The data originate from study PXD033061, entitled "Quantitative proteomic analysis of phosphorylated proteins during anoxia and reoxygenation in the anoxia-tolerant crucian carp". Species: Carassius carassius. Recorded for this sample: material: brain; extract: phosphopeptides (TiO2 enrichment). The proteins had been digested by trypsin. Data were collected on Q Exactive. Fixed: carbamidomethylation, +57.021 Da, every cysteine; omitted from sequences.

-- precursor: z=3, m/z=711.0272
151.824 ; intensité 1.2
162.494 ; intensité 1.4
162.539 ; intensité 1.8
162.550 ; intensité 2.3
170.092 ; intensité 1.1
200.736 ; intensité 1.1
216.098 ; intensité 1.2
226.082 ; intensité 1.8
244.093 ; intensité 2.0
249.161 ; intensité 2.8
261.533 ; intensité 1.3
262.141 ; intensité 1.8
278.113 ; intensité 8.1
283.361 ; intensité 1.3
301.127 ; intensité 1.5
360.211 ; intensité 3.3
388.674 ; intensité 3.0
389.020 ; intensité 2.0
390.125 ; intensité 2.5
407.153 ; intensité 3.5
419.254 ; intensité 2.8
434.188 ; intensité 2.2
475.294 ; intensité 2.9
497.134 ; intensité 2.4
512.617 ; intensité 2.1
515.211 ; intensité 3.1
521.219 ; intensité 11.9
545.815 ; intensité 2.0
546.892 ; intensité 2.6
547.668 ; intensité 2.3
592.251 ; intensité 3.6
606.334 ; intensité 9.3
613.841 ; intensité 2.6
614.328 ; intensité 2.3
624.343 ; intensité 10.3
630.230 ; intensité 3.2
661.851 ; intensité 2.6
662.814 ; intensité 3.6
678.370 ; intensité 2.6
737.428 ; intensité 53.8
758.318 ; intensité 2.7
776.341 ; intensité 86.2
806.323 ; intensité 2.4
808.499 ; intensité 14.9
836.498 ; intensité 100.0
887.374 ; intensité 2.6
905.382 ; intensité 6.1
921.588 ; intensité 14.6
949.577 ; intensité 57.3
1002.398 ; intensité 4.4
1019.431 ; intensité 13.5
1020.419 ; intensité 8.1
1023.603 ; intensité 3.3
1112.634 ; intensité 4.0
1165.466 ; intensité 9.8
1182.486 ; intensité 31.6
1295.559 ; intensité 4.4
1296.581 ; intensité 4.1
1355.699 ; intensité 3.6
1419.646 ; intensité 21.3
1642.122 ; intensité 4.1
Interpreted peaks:
y2+: 262.141
y4+: 434.188
y5+: 521.219
y6+: 592.251
y8+: 776.341
y8++: 388.674
y9+: 905.382
y10+: 1019.431
y11+: 1182.486
y12+: 1295.559
b6+: 624.343
b7+: 737.428
b8+: 836.498
b9+: 949.577
b9++: 475.294
b10+: 1112.634
b11++: 613.841
b12++: 678.370
y8-H2O+: 758.318
y9-H2O+: 887.374
y10-NH3+: 1002.398
y11-NH3+: 1165.466
b6-H2O+: 606.334
b7-H2O++: 360.211
a8+: 808.499
a9+: 921.588
int(ASG): 216.098
int(NE-H2O): 226.082
int(NE): 244.093
int(YN): 278.113
int(YNE): 407.153
int(PSASGD): 515.211
Proposed sequence: RPTPATLVIYNEPSASGDDK
Probability correct: 99%
PTMs: none | Mass error: +0.2 ppm | Bonds covered: 11 of 19 | Observed mass: 2130.060 Da | Residues the ladder does not order: R1-T6, P13-S14, G17-D18, D19-K20